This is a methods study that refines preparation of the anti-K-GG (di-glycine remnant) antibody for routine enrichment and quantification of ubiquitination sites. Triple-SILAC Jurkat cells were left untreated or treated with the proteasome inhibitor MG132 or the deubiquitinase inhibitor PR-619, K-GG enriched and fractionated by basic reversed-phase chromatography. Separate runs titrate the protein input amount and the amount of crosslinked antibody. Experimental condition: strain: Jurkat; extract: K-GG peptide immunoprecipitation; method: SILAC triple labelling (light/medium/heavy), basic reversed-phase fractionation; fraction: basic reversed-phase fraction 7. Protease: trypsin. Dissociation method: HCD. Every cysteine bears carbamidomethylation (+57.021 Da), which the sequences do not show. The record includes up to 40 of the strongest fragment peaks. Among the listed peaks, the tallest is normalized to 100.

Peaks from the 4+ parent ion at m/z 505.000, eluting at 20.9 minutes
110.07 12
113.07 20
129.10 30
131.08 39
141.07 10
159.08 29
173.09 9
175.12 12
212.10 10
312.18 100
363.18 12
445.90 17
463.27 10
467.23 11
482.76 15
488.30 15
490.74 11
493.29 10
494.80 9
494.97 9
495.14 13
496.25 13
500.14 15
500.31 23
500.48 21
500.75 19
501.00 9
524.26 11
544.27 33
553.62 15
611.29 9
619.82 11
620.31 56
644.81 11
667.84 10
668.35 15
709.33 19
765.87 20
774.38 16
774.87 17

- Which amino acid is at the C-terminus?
  Residue: arginine (R).

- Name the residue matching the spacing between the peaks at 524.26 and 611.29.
  For a gap of 87.03, the match is serine (S), with residue mass 87.03.

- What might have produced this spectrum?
    GTAEKLENSPGHGKSPDHR (secure, 99%)

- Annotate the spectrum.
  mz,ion
110.07,immonium H
131.08,a_2
141.07,b_2-H2O
159.08,b_2
173.09,internal TA
175.12,y_1
212.10,b_3-H2O
312.18,y_2
363.18,y_10^3
467.23,y_8^2
490.74,y_18^4
500.75,parent-NH3^4
501.00,parent-NH3^4 isotope
524.26,y_4
544.27,y_10^2
553.62,y_15^3
611.29,y_5
620.31,y_17^3
644.81,y_12^2
709.33,y_13^2
765.87,y_14^2